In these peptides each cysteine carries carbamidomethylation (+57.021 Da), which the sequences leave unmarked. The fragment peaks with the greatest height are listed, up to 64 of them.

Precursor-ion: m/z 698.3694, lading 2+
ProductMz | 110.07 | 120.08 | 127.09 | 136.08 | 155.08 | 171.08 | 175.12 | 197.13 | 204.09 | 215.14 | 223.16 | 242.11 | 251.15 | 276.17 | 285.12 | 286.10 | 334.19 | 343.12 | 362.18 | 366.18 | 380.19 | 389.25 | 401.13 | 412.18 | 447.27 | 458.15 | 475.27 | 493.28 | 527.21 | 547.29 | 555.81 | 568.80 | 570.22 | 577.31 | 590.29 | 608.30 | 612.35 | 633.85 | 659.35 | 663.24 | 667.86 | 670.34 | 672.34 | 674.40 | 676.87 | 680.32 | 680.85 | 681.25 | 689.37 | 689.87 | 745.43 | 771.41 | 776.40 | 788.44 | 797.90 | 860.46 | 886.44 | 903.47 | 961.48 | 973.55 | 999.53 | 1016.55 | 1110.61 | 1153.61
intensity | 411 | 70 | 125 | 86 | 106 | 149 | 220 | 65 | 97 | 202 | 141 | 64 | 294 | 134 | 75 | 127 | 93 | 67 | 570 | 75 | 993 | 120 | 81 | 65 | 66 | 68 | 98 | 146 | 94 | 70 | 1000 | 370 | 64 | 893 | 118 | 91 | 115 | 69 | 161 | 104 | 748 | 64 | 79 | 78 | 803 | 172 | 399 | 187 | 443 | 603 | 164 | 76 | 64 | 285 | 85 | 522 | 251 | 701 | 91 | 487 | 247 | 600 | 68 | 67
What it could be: {"ELHLDNNK[+43.0058]LTR": "80%"}
Precursor neutral mass: 1394.724 Da
Fragment annotation:
- 110.07: imm H
- 175.12: y1
- 215.14: a2
- 223.16: internal LH-CO
- 251.15: internal LH
- 276.17: y2
- 362.18: b3-H2O
- 366.18: internal HLD
- 380.19: b3
- 389.25: y3
- 475.27: b4-H2O
- 493.28: b4
- 568.80: y9-NH3 2+
- 577.31: y9 2+
- 590.29: b5-H2O
- 608.30: b5
- 633.85: y10 2+
- 674.40: y5
- 689.37: precursor-H2O 2+
- 689.87: precursor-H2O 2+ M+1
- 771.41: y6-NH3
- 788.44: y6
- 886.44: y7-NH3
- 903.47: y7
- 999.53: y8-NH3
- 1016.55: y8
- 1153.61: y9

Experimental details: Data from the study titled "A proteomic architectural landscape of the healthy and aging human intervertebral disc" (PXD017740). Sample organism: Homo sapiens. Sample details: material: intervertebral disc; extract: 4M guanidine hydrochloride extract, tryptic peptides; fraction: high pH reversed-phase fraction 2. Protease for the digest: trypsin. MS/MS on Orbitrap Fusion Lumos, fragmentation by HCD.